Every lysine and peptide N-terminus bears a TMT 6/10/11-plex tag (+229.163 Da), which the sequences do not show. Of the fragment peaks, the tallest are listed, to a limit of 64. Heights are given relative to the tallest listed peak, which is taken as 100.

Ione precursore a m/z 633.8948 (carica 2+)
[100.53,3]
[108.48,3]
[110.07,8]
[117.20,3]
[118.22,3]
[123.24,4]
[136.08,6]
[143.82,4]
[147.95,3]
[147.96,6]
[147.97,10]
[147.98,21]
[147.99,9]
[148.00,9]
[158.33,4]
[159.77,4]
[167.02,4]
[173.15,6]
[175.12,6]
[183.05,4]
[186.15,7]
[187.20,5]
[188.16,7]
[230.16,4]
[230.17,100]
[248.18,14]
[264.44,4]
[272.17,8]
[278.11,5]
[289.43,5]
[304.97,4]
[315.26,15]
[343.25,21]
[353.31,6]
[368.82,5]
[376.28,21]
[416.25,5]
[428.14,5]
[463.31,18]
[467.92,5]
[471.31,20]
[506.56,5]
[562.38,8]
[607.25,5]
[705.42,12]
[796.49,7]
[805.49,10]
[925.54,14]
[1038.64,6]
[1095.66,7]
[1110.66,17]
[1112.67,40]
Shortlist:
1) LQYAVSK: 95%
Chemical formula: C53[13C]8H101N11[15N]2O15 | Theoretical neutral mass: 1265.7749 Da | Precursor error: +0.1 ppm | Bonds covered: 5 of 6 | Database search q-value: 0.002 | Precursor neutral mass: 1265.775 Da | Order not shown by the fragments: Y3-A4
What each peak is:
- 136.08: Y immonium
- 230.17: tag ion
- 315.26: a1
- 343.25: b1
- 376.28: y1
- 463.31: y2
- 471.31: b2
- 562.38: y3
- 705.42: b4
- 796.49: y5

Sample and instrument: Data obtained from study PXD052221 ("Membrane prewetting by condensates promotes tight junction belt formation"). Sample species: Canis lupus familiaris. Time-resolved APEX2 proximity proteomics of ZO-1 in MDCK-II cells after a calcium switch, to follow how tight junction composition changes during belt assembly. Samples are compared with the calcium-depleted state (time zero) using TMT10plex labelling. The proteins had been digested by trypsin. Recorded on Orbitrap Fusion Lumos.